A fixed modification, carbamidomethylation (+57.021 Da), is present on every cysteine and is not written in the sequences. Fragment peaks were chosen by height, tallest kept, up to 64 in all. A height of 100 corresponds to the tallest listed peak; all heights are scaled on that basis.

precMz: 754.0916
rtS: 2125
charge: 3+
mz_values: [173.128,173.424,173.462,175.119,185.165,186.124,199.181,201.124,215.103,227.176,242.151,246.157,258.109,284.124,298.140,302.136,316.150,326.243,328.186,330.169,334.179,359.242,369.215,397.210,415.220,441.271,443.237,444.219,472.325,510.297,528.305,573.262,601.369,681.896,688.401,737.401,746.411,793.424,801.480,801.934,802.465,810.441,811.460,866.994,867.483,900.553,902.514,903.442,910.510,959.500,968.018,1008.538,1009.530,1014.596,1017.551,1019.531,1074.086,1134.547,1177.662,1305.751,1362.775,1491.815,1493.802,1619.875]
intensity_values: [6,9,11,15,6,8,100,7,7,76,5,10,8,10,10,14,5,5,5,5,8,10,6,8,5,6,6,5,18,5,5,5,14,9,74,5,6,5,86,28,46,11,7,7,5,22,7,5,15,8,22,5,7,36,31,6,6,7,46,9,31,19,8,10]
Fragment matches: y1 +R 175.119, y2 +A 246.157, y3 +I 359.242, y4 +L 472.325, y5 +E 601.369, y6 +S 688.401, y7 +L 801.480, y8 +V 900.553, y9 +N 1014.596, y10 +Y 1177.662, y11 +K 1305.751, y12 +G 1362.775, y12²⁺ 681.896, y13 +E 1491.815, y13²⁺ 746.411, y14 +Q 1619.875, y14²⁺ 810.441, y15²⁺ +I 866.994, y16²⁺ +S 910.510, y17²⁺ +D 968.018, y18²⁺ +V 1017.551, y19²⁺ +L 1074.086, b2 +LL 227.176, b3 +V 326.243, b4 +D 441.271, b5 +S 528.305, y13-H2O²⁺ 737.401, y14-NH3²⁺ 801.934, y17-NH3²⁺ 959.500, y18-H2O²⁺ 1008.538, b5-H2O 510.297, a2 199.181, internal SI-CO 173.128, internal GK 186.124, internal SI 201.124, internal VD 215.103, internal IQ 242.151, internal QE 258.109, internal VDS-H2O 284.124, internal DSI-H2O 298.140, internal VDS 302.136, internal DSI 316.150, internal LVD 328.186, internal LSE 330.169, internal LVDS 415.220
Candidate sequences:
1) LLVDSIQEGKYNVLSELIAR - 50%
2) LLVDSIQEGKYNVLSEIIAR - 50%
I/L variants: identical fragment masses.
Neutral mass: 2259.253 Da

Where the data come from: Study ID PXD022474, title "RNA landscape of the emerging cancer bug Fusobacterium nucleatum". Species sampled: Fusobacterium nucleatum subsp. nucleatum ATCC 23726. The sample: strain: ATCC 23726. The proteins had been digested by trypsin. Fragment spectra were generated by HCD and measured on Orbitrap Fusion.